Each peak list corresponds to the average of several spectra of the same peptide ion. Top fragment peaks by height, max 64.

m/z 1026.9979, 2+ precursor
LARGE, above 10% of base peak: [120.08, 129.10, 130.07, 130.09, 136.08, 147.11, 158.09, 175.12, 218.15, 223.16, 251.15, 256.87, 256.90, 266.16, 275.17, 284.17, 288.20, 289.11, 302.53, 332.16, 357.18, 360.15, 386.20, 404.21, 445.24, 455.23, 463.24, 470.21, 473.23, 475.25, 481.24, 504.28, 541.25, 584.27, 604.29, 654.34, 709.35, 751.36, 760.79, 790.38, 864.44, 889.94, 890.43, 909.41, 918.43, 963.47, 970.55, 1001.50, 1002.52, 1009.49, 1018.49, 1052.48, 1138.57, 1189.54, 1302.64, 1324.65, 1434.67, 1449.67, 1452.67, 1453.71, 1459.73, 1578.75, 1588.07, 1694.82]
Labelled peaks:
120.08 → imm F
129.10 → y1-H2O
130.09 → y1-NH3
147.11 → y1
218.15 → y2
223.16 → int HL-CO
251.15 → int HL
275.17 → y3
289.11 → b3
332.16 → a4
360.15 → b4
386.20 → y4-H2O
404.21 → y4
445.24 → a5
455.23 → b5-H2O
473.23 → b5
475.25 → y5
584.27 → b6-NH3
604.29 → y6
751.36 → y7
864.44 → y8
909.41 → b16-H2O²⁺
918.43 → b16²⁺
1001.50 → y9
1002.52 → y9 isotope
1018.49 → parent-NH3²⁺
1052.48 → b9
1138.57 → y10
1189.54 → b10
1302.64 → b11
1324.65 → y11
1434.67 → y12-H2O
1449.67 → b12
1452.67 → y12
1578.75 → b13
Interpretation: SSNALQQWHHLFEAEGAK
Est. probability: 0.99
Modifications: none
Elemental formula: C91H133N27O28
Calculated mass: 2051.9813 Da
Share of listed intensity explained: 62%
Bonds covered: 15 of 17

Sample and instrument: Sample origin: Escherichia coli. Fragmented by HCD.